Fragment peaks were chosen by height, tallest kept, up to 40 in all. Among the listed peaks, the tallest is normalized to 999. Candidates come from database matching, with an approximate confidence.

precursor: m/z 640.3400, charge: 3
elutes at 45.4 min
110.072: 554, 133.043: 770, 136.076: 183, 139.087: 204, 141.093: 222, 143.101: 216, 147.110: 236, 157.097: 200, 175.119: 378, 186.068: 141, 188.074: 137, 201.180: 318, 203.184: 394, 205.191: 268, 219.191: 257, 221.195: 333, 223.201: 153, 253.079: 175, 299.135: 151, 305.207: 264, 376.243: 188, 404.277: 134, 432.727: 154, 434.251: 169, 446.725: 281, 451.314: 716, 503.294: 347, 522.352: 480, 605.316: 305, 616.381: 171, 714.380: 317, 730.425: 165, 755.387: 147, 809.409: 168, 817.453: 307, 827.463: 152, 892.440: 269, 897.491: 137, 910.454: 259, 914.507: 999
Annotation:
- y1, 451.314
- y2, 522.352
- b1, 434.251
- b3, 605.316
- b5, 809.409
- b6, 910.454
- b6-H2O, 892.440
Suggested sequence: (itraq8)-EGNFGTVEGAMAK(itraq8)
ID confidence: confident, 99%
Modifications: an iTRAQ 8-plex tag on the N-terminus and an iTRAQ 8-plex tag on K13 | Theoretical neutral mass: 1918.0080 Da | Intensity explained: 21% | Bond coverage: 6 of 12 | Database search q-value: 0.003 | Precursor neutral mass: 1917.998 Da | Residues whose order the peaks leave open: G2-N3, F4-G5, V7-M11

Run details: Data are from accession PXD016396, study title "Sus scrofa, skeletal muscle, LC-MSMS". This sample is of Sus scrofa domesticus origin. Conditions of this sample: run type: fraction series; strain: Duroc x Landrace x Large White crossbred; material: longissimus dorsi skeletal muscle; multiplexed diets: control (1.31% lysine), lysine deficiency (0.83% lysine), lysine rescue, pooled reference; fraction: 10. Peptides were generated by digestion with trypsin. Measured on Orbitrap Fusion (HCD).